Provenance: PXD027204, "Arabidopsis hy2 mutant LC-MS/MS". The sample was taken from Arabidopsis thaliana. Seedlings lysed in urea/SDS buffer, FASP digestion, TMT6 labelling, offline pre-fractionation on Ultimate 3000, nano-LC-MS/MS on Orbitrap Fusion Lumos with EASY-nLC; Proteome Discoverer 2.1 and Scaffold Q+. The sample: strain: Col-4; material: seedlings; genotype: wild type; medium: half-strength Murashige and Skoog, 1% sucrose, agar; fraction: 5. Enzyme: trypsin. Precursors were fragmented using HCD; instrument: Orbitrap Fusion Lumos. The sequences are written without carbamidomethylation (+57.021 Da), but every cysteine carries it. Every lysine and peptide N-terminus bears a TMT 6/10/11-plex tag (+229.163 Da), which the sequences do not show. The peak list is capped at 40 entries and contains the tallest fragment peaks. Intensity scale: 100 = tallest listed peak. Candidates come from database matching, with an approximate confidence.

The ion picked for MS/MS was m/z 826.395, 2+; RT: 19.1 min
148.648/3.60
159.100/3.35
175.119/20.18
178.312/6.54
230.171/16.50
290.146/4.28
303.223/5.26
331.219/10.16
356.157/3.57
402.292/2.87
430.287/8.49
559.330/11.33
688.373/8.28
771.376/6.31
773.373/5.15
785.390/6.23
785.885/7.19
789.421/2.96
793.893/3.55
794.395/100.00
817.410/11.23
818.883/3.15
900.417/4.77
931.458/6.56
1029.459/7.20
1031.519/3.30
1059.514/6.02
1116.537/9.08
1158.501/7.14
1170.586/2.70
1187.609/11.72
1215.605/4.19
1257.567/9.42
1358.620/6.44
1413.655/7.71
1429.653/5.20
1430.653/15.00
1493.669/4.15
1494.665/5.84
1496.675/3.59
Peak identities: 175.119: y1 +R, 290.146: y2 +D, 331.219: b1 +T, 430.287: b2 +V, 559.330: b3 +E, 688.373: b4 +E, 817.410: b5 +E, 931.458: b6 +N, 1059.514: b7 +Q, 1116.537: b8 +G, 1215.605: b9 +V, 771.376: y7-CH4SO, 900.417: y8-CH4SO, 1029.459: y9-CH4SO, 1158.501: y10-CH4SO, 1257.567: y11-CH4SO, 303.223: a1, 402.292: a2, 789.421: a5, 1031.519: a7, 1187.609: a9, 794.395: precursor-CH4SO^2, 230.171: intact tag
Best hit: TVEEENQGVM(ox)DR
Posterior probability: 0.99
Alternatives: -
PTMs: oxidation on M10
Formula: C63[13C]4H111N18[15N]O27S
Calculated mass: 1650.7722 Da
Intensity explained: 75%
Backbone bonds with an ion: 11 of 11
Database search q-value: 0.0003
Precursor neutral mass: 1650.775 Da
Residues whose order the peaks leave open: none